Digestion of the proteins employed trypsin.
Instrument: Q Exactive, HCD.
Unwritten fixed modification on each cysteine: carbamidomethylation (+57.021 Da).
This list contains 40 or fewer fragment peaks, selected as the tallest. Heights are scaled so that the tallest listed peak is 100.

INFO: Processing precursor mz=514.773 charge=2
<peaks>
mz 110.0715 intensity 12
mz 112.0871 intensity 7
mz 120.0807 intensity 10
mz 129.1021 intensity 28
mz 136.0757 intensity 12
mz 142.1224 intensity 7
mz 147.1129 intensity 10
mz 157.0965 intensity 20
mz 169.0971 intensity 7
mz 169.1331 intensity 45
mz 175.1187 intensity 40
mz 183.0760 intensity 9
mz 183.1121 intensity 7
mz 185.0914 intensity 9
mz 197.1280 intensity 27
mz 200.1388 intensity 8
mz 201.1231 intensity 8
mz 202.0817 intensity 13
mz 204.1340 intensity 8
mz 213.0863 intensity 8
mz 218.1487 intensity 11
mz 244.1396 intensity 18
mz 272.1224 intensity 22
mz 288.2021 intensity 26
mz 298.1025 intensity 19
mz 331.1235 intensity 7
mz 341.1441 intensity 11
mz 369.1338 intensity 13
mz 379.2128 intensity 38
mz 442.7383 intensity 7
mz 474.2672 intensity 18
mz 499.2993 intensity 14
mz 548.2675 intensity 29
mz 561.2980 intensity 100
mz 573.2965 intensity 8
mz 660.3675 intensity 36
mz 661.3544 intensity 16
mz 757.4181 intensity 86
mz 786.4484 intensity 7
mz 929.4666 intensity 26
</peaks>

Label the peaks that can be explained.
* 175.1187 = y1 +R
* 288.2021 = y2 +I
* 474.2672 = y4 +GE
* 561.2980 = y5 +S
* 660.3675 = y6 +V
* 757.4181 = y7 +P
* 379.2128 = y7^2
* 929.4666 = y9 +GD
* 157.0965 = b2 +VG
* 272.1224 = b3 +D
* 129.1021 = a2
* 169.1331 = internal PV-CO
* 185.0914 = internal DP-CO
* 197.1280 = internal PV
* 213.0863 = internal DP
* 112.0871 = imm(R-NH3)

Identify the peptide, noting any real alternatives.
VGDPVSGEIR, 99%